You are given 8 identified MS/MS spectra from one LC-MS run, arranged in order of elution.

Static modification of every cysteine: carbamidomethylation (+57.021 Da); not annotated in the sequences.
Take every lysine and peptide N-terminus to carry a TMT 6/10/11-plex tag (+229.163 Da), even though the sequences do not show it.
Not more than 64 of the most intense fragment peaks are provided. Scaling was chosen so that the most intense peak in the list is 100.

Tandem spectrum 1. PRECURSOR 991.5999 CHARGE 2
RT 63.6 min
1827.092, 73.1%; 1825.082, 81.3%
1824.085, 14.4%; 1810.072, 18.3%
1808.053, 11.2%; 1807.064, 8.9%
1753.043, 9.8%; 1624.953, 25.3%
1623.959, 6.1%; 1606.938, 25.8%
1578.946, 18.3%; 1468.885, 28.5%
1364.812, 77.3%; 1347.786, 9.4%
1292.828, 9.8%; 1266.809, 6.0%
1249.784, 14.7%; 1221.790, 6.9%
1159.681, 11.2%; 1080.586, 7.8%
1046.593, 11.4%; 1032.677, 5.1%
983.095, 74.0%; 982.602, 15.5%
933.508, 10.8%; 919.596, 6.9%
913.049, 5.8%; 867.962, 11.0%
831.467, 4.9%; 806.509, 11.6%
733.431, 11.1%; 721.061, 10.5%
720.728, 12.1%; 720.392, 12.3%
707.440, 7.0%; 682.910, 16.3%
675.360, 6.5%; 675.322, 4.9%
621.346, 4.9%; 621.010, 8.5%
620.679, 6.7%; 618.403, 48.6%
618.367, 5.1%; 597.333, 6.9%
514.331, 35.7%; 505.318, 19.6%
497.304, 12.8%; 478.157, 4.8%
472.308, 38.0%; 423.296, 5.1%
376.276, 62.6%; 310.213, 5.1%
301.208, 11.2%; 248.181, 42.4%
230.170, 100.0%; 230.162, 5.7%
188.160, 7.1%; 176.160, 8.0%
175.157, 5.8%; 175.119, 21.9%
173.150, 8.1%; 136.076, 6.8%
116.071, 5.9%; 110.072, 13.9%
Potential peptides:
1. AGRPLVIIAEDIEK (firm, 99%)
Mods: only the fixed ones; Calculated mass: 1981.1978 Da; Share of listed intensity explained: 55%; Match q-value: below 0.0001
Fragment matches: 230.170 [intact tag] | 301.208 [b1] | 310.213 [PLV internal] | 376.276 [y1] | 423.296 [PLVI internal] | 497.304 [b3-NH3] | 505.318 [y2] | 514.331 [b3] | 618.403 [y3] | 682.910 [b11 2+] | 707.440 [b5-NH3] | 733.431 [y4] | 806.509 [b6-NH3] | 919.596 [b7-NH3] | 933.508 [y6] | 982.602 [prec-H2O 2+] | 983.095 [prec-NH3 2+] | 1032.677 [b8-NH3] | 1046.593 [y7] | 1159.681 [y8] | 1221.790 [a10] | 1249.784 [b10] | 1347.786 [b11-NH3] | 1364.812 [b11] | 1468.885 [y11] | 1578.946 [a13] | 1606.938 [b13]

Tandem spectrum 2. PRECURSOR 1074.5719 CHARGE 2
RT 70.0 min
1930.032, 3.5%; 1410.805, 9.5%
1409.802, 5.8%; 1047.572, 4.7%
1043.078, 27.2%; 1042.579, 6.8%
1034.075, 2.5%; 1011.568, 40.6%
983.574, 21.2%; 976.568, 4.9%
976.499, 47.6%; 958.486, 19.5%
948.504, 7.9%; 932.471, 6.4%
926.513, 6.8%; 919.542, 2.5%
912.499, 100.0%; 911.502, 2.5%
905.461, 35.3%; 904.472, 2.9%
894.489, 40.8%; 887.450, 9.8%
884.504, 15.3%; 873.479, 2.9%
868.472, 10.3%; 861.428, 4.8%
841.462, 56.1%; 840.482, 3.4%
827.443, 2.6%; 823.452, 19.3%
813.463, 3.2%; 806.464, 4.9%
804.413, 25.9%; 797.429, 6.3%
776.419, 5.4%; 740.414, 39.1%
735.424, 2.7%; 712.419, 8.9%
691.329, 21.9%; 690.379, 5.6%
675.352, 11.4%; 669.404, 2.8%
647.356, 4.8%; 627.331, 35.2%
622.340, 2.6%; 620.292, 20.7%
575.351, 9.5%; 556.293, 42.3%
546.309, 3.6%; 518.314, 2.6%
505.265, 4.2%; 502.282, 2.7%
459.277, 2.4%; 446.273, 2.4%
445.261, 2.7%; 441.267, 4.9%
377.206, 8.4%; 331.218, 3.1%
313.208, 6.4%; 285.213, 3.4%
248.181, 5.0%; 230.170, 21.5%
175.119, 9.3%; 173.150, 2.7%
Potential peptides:
1. TNTEPM[Oxidation]VLIVDDSITVR (good, 90%)
Mods: oxidation on M6; Calculated mass: 2147.1347 Da; Share of listed intensity explained: 13%; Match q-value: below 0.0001
Fragment matches: 175.119 [y1] | 230.170 [intact tag] | 331.218 [b1] | 445.261 [b2] | 518.314 [a3] | 546.309 [b3] | 575.351 [y5] | 647.356 [a4] | 675.352 [b4] | 690.379 [y6] | 887.450 [y8-NH3] | 904.472 [y8] | 1042.579 [prec-CH4SO 2+] | 1409.802 [y13-CH4SO] | 1410.805 [y13-CH4SO isotope]

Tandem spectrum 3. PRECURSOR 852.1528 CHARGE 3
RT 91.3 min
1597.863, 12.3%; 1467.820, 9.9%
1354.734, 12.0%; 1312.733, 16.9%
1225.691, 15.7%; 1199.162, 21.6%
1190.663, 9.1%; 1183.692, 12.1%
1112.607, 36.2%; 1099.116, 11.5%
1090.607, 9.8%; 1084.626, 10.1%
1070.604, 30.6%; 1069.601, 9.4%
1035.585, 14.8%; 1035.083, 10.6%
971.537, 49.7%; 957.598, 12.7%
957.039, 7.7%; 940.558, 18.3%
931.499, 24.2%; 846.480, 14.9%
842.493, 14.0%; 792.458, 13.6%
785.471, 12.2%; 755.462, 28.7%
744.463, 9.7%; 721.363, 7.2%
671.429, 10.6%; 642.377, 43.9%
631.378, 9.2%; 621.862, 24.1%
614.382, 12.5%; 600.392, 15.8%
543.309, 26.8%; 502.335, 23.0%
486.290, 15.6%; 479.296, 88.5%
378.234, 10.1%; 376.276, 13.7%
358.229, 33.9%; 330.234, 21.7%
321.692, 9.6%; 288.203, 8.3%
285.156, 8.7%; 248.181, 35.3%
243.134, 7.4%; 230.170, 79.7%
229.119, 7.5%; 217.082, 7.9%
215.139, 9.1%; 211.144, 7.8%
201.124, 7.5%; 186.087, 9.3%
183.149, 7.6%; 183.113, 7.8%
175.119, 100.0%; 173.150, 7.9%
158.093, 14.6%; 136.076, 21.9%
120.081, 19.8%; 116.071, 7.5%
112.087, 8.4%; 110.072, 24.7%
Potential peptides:
1. QQGVLSEVLEIGDGRIETLLR (firm, 99%)
Mods: only the fixed ones; Calculated mass: 2553.4329 Da; Share of listed intensity explained: 76%; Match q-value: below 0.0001; Protein's organism: Synechococcus elongatus
Fragment matches: 112.087 [immonium R-NH3] | 158.093 [y1-NH3] | 175.119 [y1] | 183.113 [LS-H2O internal] | 186.087 [QG internal] | 201.124 [LS internal] | 215.139 [TL internal] | 217.082 [SE internal] | 229.119 [EV internal] | 230.170 [intact tag] | 243.134 [LE internal] | 285.156 [QGV internal] | 288.203 [y2] | 330.234 [a1] | 358.229 [b1] | 479.296 [y8 2+] | 486.290 [b2] | 502.335 [y4] | 543.309 [b3] | 614.382 [a4] | 621.862 [y11 2+] | 631.378 [y5] | 642.377 [b4] | 744.463 [y6] | 755.462 [b5] | 792.458 [y14 2+] | 842.493 [b6] | 846.480 [prec-NH3 3+] | 940.558 [y8-NH3] | 957.039 [y17 2+] | 971.537 [b7] | 1035.083 [y19 2+] | 1035.585 [y19 2+ isotope] | 1070.604 [b8] | 1090.607 [y20-NH3 2+] | 1099.116 [y20 2+] | 1112.607 [y10-NH3] | 1183.692 [b9] | 1190.663 [b20 2+] | 1225.691 [y11-NH3] | 1312.733 [b10] | 1354.734 [y12-NH3] | 1467.820 [y13-NH3] | 1597.863 [b13]

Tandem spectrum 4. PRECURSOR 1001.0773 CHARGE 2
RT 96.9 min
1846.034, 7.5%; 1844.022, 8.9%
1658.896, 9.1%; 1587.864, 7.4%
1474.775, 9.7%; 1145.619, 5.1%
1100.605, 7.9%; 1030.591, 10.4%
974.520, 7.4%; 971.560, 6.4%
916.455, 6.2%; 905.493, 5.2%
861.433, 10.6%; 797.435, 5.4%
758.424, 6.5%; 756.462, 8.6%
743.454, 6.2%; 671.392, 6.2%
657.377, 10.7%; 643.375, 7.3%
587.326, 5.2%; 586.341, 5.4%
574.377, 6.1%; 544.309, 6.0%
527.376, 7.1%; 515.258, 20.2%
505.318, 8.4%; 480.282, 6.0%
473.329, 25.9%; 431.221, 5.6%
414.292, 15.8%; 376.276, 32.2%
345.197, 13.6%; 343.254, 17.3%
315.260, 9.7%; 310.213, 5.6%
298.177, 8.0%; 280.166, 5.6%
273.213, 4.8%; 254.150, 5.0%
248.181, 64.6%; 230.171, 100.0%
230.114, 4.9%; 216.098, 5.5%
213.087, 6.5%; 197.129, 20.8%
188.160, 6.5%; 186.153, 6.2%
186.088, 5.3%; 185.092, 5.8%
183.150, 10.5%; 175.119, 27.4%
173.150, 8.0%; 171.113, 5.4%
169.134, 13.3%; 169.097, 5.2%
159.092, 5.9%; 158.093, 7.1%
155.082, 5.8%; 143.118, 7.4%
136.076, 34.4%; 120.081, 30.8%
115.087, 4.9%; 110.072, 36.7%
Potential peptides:
1. LALSEIDEIVLVGGSTR (firm, 99%)
Mods: only the fixed ones; Calculated mass: 2000.1357 Da; Share of listed intensity explained: 31%; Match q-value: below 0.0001
Fragment matches: 158.093 [y1-NH3] | 175.119 [y1] | 230.171 [intact tag] | 315.260 [a1] | 343.254 [b1] | 414.292 [b2] | 527.376 [b3] | 743.454 [b5] | 971.560 [b7] | 1030.591 [y10] | 1100.605 [b8] | 1145.619 [y11] | 1474.775 [y14] | 1587.864 [y15] | 1658.896 [y16]

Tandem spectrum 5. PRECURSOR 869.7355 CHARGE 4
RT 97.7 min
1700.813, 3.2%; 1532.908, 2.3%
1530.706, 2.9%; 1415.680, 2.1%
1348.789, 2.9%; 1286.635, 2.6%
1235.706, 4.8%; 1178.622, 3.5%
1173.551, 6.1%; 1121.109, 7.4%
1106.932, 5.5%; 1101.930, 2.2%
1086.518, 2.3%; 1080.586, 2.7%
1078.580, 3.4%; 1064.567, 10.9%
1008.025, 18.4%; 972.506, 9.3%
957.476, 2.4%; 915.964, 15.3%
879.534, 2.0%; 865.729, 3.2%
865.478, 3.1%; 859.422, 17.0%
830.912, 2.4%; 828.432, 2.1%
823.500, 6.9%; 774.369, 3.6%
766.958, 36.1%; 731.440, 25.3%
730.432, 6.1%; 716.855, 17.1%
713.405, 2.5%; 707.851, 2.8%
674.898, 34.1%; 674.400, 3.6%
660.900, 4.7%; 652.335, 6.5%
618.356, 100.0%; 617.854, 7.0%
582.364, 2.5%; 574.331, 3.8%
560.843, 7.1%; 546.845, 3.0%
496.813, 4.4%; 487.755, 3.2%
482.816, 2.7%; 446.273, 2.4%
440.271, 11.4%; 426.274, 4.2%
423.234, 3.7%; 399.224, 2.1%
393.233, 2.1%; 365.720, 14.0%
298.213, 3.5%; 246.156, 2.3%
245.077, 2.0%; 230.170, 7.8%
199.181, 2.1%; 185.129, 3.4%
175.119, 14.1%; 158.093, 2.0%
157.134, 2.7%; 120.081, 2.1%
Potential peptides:
1. YKELQDIIAILGLDELSEEDRQTVAR (firm, 99%)
Mods: only the fixed ones; Calculated mass: 3474.8976 Da; Share of listed intensity explained: 91%; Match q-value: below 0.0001; Protein's organism: Synechococcus elongatus
Fragment matches: 157.134 [IA-CO internal] | 158.093 [y1-NH3] | 175.119 [y1] | 185.129 [IA internal] | 230.170 [intact tag] | 245.077 [DE internal] | 246.156 [y2] | 298.213 [IIA internal] | 365.720 [y6 2+] | 393.233 [b1] | 399.224 [LGLD internal] | 423.234 [y7 2+] | 440.271 [b3 2+] | 446.273 [y4] | 487.755 [y8 2+] | 496.813 [b4 2+] | 560.843 [b5 2+] | 574.331 [y5] | 618.356 [b6 2+] | 652.335 [y11 2+] | 674.898 [b7 2+] | 707.851 [y12-H2O 2+] | 713.405 [y6-NH3] | 716.855 [y12 2+] | 730.432 [y6] | 731.440 [b8 2+] | 766.958 [b9 2+] | 774.369 [y13 2+] | 823.500 [b10 2+] | 828.432 [y7-NH3] | 830.912 [y14 2+] | 859.422 [y15 2+] | 865.478 [prec-NH3 4+] | 865.729 [prec-NH3 4+ isotope] | 879.534 [b3] | 915.964 [y16 2+] | 957.476 [y8-NH3] | 972.506 [y17 2+] | 1008.025 [y18 2+] | 1064.567 [y19 2+] | 1086.518 [y9-NH3] | 1121.109 [y20 2+] | 1173.551 [y10-NH3] | 1178.622 [y21 2+] | 1235.706 [b6] | 1286.635 [y11-NH3] | 1348.789 [b7] | 1415.680 [y12-NH3] | 1530.706 [y13-NH3] | 1532.908 [b9] | 1700.813 [y15-NH3]

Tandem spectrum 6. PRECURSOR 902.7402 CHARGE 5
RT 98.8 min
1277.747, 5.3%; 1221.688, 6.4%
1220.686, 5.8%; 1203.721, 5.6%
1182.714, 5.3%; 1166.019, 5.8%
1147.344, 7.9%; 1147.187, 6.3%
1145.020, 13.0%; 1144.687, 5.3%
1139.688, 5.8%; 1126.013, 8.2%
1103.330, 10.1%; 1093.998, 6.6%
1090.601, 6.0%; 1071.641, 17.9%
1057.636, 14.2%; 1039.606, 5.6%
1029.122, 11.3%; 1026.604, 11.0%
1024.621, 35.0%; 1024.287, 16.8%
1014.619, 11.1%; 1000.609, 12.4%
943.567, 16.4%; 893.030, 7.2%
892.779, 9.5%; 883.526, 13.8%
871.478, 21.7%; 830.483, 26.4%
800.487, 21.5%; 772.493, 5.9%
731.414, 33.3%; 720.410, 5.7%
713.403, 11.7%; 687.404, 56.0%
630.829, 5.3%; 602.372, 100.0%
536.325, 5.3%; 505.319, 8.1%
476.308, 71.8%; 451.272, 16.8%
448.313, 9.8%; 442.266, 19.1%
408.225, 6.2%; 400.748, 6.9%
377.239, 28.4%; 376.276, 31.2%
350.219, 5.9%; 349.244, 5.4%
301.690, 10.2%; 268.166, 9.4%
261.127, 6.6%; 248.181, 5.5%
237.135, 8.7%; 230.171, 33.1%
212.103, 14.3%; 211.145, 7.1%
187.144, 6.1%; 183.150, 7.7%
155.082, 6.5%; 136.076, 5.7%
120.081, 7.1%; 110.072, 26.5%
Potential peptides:
1. FVPNITIGPLIVEALRPVTQKPLDVHLM[Oxidation]IVEPEK (good, 90%)
Mods: oxidation on M28; Calculated mass: 4508.6417 Da; Share of listed intensity explained: 77%; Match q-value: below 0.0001
Fragment matches: 110.072 [immonium H] | 120.081 [immonium F] | 155.082 [GP internal] | 183.150 [PL-CO internal] | 211.145 [PL internal] | 212.103 [PN internal] | 230.171 [intact tag] | 237.135 [VH internal] | 261.127 [LM[Oxidation] internal] | 268.166 [IGP internal] | 301.690 [y3 2+] | 349.244 [a1] | 350.219 [VHL internal] | 376.276 [y1] | 377.239 [b1] | 442.266 [NITI internal] | 448.313 [a2] | 476.308 [b2] | 505.319 [y2] | 602.372 [y3] | 687.404 [b4] | 713.403 [y4-H2O] | 720.410 [y10 2+] | 731.414 [y4] | 772.493 [a5] | 800.487 [b5] | 830.483 [y5] | 883.526 [b6-H2O] | 943.567 [y6] | 1014.619 [b7] | 1024.287 [b24 3+] | 1024.621 [b24 3+ isotope] | 1026.604 [y7-CH4SO] | 1071.641 [b8] | 1090.601 [y7] | 1139.688 [y8-CH4SO] | 1166.019 [y27 3+] | 1203.721 [y28 3+]

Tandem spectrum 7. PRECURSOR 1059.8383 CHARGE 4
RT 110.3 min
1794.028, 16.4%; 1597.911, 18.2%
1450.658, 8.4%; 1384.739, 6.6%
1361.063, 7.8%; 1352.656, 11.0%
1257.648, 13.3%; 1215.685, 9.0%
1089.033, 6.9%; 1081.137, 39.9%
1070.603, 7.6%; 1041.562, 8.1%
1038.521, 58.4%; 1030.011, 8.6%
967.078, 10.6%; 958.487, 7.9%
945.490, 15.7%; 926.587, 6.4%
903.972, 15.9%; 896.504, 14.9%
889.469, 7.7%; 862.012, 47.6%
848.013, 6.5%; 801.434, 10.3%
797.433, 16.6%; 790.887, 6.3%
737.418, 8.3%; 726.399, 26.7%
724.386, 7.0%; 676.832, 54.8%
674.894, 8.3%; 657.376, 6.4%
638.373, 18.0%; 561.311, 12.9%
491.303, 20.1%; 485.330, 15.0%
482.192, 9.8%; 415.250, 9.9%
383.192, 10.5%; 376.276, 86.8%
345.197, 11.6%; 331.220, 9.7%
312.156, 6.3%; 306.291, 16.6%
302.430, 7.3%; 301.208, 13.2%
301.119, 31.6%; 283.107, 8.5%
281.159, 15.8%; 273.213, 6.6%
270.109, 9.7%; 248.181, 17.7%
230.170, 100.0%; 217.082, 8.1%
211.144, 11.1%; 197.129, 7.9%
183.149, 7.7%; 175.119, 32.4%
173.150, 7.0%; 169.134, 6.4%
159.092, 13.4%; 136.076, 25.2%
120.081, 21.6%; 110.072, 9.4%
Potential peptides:
1. AGGPVDAVVEQLKPLLDPGDLIIDGGNSLFTDTERR (good, 90%)
Mods: only the fixed ones; Calculated mass: 4235.2843 Da; Share of listed intensity explained: 58%; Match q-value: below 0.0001
Fragment matches: 120.081 [immonium F] | 169.134 [PV-CO internal] | 175.119 [y1] | 183.149 [PL-CO internal] | 197.129 [PV internal] | 211.144 [PL internal] | 217.082 [TD internal] | 230.170 [intact tag] | 270.109 [DPG internal] | 273.213 [a1] | 281.159 [y4 2+] | 301.208 [b1] | 312.156 [PVD internal] | 331.220 [y2] | 383.192 [PVDA internal] | 415.250 [b3] | 561.311 [y4] | 676.832 [y12 2+] | 726.399 [b6] | 790.887 [y14 2+] | 797.433 [b7] | 862.012 [b13 2+] | 896.504 [b8] | 903.972 [y16 2+] | 967.078 [b15 2+] | 1030.011 [y19-NH3 2+] | 1038.521 [y19 2+] | 1081.137 [b17 2+] | 1215.685 [b20 2+] | 1257.648 [y23 2+] | 1352.656 [y12] | 1450.658 [y13-NH3]

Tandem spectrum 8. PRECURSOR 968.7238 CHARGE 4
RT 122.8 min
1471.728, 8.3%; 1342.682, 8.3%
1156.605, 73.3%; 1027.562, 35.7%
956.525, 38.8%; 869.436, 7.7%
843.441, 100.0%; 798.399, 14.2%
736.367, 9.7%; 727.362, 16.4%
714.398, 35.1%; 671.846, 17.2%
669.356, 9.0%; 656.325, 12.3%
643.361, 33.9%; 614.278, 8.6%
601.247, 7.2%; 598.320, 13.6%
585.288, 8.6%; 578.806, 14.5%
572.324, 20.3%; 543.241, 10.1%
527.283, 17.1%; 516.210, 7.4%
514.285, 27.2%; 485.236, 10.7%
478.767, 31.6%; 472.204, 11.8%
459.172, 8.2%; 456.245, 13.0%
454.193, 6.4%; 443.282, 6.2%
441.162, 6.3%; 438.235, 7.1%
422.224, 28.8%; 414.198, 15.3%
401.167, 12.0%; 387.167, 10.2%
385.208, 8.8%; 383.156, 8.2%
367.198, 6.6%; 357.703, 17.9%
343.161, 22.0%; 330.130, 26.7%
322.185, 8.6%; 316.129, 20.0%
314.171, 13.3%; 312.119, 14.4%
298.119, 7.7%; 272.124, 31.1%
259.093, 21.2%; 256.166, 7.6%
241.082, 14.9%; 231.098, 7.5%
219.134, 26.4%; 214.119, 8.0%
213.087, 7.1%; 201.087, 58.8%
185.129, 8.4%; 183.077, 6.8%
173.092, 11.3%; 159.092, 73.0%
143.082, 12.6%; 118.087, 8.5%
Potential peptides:
1. AAAEAAELAEWEAEEAALAAAEAAAELAAAEAEEETV (good, 90%)
Mods: only the fixed ones; Calculated mass: 3870.8374 Da; Share of listed intensity explained: 54%; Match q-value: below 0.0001; Protein's organism: Synechococcus elongatus
Fragment matches: 118.087 [y1] | 159.092 [immonium W] | 214.119 [AAA internal] | 219.134 [y2] | 256.166 [AAL internal] | 272.124 [AAE internal] | 312.119 [EAE-H2O internal] | 314.171 [AEL internal] | 330.130 [EAE internal] | 343.161 [AAEA internal] | 385.208 [AAEL internal] | 387.167 [AEW internal] | 401.167 [EAAE internal] | 443.282 [b3] | 459.172 [EAEE internal] | 516.210 [AEWE internal] | 572.324 [b4] | 643.361 [b5] | 714.398 [b6] | 843.441 [b7] | 956.525 [b8] | 1027.562 [b9] | 1156.605 [b10] | 1342.682 [b11] | 1471.728 [b12]

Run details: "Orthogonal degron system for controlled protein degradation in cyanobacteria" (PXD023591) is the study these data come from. In terms of species, the sample is from Synechococcus elongatus PCC 7942 = FACHB-805. The study installs and optimizes an orthogonal degron system for inducible, controlled protein degradation in the cyanobacterium Synechococcus elongatus PCC 7942. Proteome-wide effects were assessed by TMT-labelled quantitative proteomics comparing uninduced cultures with cultures induced for 2 h and 4 h, three replicates each, all multiplexed in one run. Conditions of this sample: strain: PCC 7942; method: TMT labelling, nanoLC-MS/MS Q Exactive HF-X, HCD DDA; mixed conditions: uninduced, 2 h induced, 4 h induced degron system (3 replicates each). Proteolytic enzyme: trypsin.